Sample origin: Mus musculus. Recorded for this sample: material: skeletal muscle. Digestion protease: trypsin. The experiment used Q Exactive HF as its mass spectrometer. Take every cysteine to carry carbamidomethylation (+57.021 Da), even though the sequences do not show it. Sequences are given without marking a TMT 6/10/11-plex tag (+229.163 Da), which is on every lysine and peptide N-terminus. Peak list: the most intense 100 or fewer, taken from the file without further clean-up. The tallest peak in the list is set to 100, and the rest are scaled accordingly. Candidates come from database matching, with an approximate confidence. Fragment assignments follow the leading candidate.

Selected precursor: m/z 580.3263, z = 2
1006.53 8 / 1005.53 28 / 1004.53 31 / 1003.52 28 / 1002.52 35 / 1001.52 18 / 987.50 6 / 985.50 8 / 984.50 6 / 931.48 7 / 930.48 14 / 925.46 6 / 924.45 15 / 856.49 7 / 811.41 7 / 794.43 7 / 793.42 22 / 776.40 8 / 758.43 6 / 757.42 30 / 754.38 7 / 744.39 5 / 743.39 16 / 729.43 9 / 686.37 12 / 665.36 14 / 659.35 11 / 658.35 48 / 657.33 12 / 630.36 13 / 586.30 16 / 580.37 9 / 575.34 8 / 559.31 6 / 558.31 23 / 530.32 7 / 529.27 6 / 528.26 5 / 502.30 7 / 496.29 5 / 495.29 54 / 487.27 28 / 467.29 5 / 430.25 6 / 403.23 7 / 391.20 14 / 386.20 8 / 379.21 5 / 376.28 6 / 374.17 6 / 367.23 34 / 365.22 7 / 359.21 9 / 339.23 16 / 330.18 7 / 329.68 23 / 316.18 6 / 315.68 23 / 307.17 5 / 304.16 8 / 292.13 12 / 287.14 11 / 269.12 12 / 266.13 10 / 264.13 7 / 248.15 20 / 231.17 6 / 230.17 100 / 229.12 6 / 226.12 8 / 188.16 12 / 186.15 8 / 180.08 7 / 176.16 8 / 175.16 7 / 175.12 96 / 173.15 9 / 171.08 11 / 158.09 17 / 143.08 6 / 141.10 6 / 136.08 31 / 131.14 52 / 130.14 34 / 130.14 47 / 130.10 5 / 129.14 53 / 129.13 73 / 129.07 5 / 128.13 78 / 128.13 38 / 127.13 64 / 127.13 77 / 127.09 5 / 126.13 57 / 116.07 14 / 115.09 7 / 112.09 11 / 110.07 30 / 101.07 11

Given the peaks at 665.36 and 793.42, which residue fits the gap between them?
The peaks are 128.06 apart, matching glutamine (Q) with residue mass 128.06.

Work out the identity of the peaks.
tag ion 230.17 | y1 175.12 | tag reporter 128.13 | tag reporter 127.13 | tag reporter 129.13 | tag reporter 127.13 | tag reporter 126.13 | b2 495.29 | tag reporter 129.14 | tag reporter 131.14 | b3 658.35 | tag reporter 130.14 | tag reporter 128.13 | b1 367.23 | tag reporter 130.14 | Y immonium 136.08 | b4 757.42 | H immonium 110.07 | y6 793.42 | y1-NH3 158.09 | a1 339.23 | y5 665.36 | QYV internal 391.20 | a3 630.36 | Q immonium 101.07 | y2-NH3 287.14 | R-NH3 immonium 112.09 | b3 iso1 659.35 | a4 729.43 | y3-NH3 386.20 | y6-NH3 776.40 | y2 304.16 | y4 502.30 | y3 403.23 | b5 856.49 | y6 iso1 794.43 | b4 iso1 758.43 | tag ion iso1 231.17 | b2 iso1 496.29 | b4²⁺ 379.21 | a2 467.29

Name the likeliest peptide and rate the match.
HQYVVER, very strong, 99%

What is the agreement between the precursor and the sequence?
The theoretical m/z is 580.3247, which gives an error of +2.8 ppm.

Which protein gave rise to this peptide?
Titin (Ttn, A2ASS6), residues 3200 to 3206.

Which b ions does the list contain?
b1, b2, b3, b4 and b5.

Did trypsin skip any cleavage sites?
None were missed.